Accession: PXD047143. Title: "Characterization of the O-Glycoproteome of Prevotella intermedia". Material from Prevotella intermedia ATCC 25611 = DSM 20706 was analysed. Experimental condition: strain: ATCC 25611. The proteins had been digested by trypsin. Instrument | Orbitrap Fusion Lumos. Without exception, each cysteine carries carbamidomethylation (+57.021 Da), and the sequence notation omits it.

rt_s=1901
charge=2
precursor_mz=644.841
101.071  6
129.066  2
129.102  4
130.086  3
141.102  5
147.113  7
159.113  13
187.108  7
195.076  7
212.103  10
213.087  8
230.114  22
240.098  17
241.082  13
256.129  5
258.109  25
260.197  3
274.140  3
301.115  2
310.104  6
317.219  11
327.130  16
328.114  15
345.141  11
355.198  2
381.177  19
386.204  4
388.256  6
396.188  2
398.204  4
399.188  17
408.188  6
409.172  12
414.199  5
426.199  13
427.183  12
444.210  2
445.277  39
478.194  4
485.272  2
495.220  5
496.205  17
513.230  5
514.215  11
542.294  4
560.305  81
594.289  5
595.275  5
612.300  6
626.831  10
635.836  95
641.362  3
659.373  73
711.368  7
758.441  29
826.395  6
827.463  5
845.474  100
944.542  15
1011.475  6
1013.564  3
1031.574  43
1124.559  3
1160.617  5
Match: QESVSVVN(deam)GAGLK
Probability correct: 99%
PTMs: deamidation on N8
Molecular formula: C54H93N15O21
Calculated mass: 1287.6670 Da
Backbone bonds with an ion: 12 of 12
Precursor neutral mass: 1287.667 Da
Annotation:
  101.071 a1
  129.066 internal GA
  129.102 y1-H2O
  130.086 y1-NH3
  147.113 y1
  159.113 internal SV-CO
  187.108 internal SV
  230.114 a2
  240.098 b2-H2O
  241.082 b2-NH3
  256.129 internal SVS-H2O
  258.109 b2
  260.197 y2
  274.140 internal SVS
  301.115 internal N(deam)GAG
  317.219 y3
  327.130 b3-H2O
  328.114 b3-NH3
  345.141 b3
  388.256 y4
  426.199 b4-H2O
  427.183 b4-NH3
  444.210 b4
  445.277 y5
  513.230 b5-H2O
  514.215 b5-NH3
  560.305 y6
  612.300 b6-H2O
  635.836 precursor-H2O++
  659.373 y7
  711.368 b7-H2O
  758.441 y8
  826.395 b8-H2O
  827.463 y9-H2O
  845.474 y9
  944.542 y10
  1011.475 b11-H2O
  1013.564 y11-H2O
  1031.574 y11
  1124.559 b12-H2O
  1160.617 y12